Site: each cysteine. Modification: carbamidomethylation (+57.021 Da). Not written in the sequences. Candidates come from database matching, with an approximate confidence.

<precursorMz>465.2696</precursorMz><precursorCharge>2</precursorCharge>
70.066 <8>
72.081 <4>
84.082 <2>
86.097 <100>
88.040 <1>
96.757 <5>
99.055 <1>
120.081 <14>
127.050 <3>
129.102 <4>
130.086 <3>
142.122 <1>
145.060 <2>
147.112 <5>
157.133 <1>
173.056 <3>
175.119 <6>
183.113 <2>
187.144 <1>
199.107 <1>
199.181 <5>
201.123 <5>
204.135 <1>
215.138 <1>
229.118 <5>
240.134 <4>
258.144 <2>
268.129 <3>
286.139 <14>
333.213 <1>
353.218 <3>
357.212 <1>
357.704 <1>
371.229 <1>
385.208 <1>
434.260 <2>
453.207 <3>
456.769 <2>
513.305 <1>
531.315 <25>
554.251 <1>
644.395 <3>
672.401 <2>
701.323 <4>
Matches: {"GDLIPTSVK": "high"}
Mass error: +1.8 ppm | Bond coverage: 6 of 8 | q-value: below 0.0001 | Order not fixed by the main ion series: G1-D2, S7-V8
Peak assignments: Imm-L/I 86.097, y5 531.315, b3 286.139, Imm-P 70.066, y1 147.112, internal DL-28 201.123, internal DL 229.118, y1-18 129.102, Imm-V 72.081, y6 644.395, b3-18 268.129, y1-17 130.086, b2 173.056, Imm-K-17 84.082, a2 145.060, y4 434.260, a3 258.144, y3 333.213, y5-18 513.305, Imm-D 88.040, internal PTSV 385.208, internal PT 199.107

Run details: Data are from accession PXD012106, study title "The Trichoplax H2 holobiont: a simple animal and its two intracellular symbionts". In terms of species, the sample is from Trichoplax sp. H2. Sample conditions: material: whole animals. Proteins were cut into peptides with trypsin. Mass spectrometer: Q Exactive. Fragmentation method: HCD.